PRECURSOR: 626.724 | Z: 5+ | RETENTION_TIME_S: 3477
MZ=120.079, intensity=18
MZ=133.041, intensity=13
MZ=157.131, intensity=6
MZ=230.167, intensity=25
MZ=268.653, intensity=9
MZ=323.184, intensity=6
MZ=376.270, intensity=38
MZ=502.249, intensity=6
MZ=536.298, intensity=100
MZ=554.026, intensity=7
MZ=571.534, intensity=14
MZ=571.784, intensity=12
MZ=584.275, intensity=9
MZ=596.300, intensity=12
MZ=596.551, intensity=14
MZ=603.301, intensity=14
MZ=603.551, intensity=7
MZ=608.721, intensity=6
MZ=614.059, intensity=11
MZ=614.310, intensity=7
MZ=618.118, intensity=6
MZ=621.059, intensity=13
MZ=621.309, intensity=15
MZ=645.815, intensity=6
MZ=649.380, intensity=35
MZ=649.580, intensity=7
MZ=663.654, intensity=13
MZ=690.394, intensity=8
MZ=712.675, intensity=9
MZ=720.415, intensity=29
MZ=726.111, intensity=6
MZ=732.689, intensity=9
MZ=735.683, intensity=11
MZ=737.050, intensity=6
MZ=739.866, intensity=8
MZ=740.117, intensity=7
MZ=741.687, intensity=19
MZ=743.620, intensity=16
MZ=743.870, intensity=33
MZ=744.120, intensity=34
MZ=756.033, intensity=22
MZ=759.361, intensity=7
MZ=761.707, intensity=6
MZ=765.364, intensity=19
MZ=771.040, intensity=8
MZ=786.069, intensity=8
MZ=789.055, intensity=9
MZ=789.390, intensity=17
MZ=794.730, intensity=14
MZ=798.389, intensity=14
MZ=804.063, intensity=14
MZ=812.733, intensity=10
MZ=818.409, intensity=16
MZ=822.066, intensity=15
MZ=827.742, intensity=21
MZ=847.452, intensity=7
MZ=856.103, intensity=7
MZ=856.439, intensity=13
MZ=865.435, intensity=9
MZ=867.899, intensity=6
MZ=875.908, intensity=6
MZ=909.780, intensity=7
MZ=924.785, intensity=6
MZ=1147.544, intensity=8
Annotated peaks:
376.270 y1
536.298 y2
268.653 y2 2+
649.380 y3
847.452 y13 2+
771.040 b18 3+
827.742 b20 3+
865.435 b21 3+
645.815 b9-H2O 2+
1147.544 b18-NH3 2+
133.041 imm. C(cam)
230.167 whole tag
Top hit: (+42.01)-MDLTK(+229.16)M(+15.99)GMIQLQNPSHPTGLLC(+57.02)K(+229.16), speculative / (+42.01)-M(+15.99)DLTK(+229.16)MGMIQLQNPSHPTGLLC(+57.02)K(+229.16), speculative / (+42.01)-MDLTK(+229.16)MGM(+15.99)IQLQNPSHPTGLLC(+57.02)K(+229.16), speculative

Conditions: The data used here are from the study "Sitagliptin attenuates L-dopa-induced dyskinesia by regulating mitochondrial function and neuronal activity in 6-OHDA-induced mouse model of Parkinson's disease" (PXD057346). organism=Mus musculus. Recorded for this sample: run type: fraction series; material: striatum; mixed conditions: vehicle + L-dopa and sitagliptin + L-dopa; fraction: fraction 07. Digestion: trypsin. Recorded with HCD fragmentation (instrument: Orbitrap Exploris 240).